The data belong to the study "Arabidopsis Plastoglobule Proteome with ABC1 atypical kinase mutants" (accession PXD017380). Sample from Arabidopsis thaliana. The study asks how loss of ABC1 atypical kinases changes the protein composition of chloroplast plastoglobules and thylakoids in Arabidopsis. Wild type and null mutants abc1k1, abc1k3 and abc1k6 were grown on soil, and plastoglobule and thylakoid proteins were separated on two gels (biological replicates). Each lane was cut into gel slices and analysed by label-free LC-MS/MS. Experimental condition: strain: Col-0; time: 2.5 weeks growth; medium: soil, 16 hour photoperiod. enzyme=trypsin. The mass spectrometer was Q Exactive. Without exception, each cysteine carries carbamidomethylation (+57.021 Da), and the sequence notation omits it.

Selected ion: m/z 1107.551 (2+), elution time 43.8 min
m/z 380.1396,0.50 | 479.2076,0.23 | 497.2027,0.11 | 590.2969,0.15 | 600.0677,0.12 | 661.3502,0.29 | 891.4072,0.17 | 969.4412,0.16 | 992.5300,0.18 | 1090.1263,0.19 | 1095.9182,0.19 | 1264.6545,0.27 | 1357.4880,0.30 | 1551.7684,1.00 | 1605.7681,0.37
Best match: SYEVLATDAANSLAFALQDSK 0.90
Mods: none
Formula: C97H152N24O35
Bond coverage: 6 of 20
Neutral mass: 2213.087 Da
Order not fixed by the main ion series: S1-E3, L5-A6, T7-A9, A10-S12, L13-F15, A16-K21
What each peak is: b3 (380.1396); b4 (479.2076); y6 (661.3502); y9 (992.5300); y12 (1264.6545); y15 (1551.7684); y16-NH3 (1605.7681)